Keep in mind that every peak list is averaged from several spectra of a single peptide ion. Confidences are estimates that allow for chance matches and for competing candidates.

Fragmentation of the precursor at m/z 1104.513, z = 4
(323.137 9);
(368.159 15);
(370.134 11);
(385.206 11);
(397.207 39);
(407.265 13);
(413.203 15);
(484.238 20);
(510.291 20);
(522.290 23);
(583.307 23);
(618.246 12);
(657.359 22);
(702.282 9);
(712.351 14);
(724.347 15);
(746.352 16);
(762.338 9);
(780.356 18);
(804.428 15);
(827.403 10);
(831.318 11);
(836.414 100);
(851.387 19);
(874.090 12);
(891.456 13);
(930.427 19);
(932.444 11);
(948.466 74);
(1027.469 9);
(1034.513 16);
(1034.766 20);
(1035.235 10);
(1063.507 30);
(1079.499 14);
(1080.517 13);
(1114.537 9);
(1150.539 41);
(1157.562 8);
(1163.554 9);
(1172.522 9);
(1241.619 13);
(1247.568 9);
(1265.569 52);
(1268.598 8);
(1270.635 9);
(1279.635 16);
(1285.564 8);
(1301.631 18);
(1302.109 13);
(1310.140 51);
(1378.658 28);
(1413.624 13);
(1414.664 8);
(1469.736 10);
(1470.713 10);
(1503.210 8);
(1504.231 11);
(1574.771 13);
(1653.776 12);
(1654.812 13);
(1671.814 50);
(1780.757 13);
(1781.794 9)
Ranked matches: {"GFYPSDIAVEW(ox)ESNGQPENNYKTTPPVLDSDGSFFLYSK": 0.90}
PTMs: oxidation on W11 | Elemental formula: C201H284N46O67 | Calculated monoisotopic mass: 4414.0230 Da | Cleavages seen: 17 of 38 | Order not fixed by the main ion series: G1-Y3, P4-I7, V9-E10, W11-E12, S13-Q16, P17-T24, P26-V27, D31-G32, Y37-K39
Annotation: 397.207: y3, 510.291: y4, 657.359: y5, 804.428: y6, 891.456: y7, 1063.507: y9, 1150.539: y10, 1265.569: y11, 1378.658: y12, 1574.771: y14, 1671.814: y15, 836.414: y15(2+), 1310.140: y23(2+), 1503.210: y27(2+), 368.159: b3, 780.356: b7, 851.387: b8, 1079.499: b10, 1247.568: y11-H2O, 1654.812: y15-NH3, 827.403: y15-H2O(2+), 1301.631: y23-NH3(2+), 762.338: b7-H2O, 932.444: b9-H2O, 407.265: internal PPVL, 413.203: internal PSDI, 484.238: internal PSDIA, 522.290: internal PPVLD, 583.307: internal PSDIAV, 618.246: internal PENNY, 746.352: internal PENNYK, 1080.517: b10 isotope

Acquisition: How were the ions fragmented? By HCD.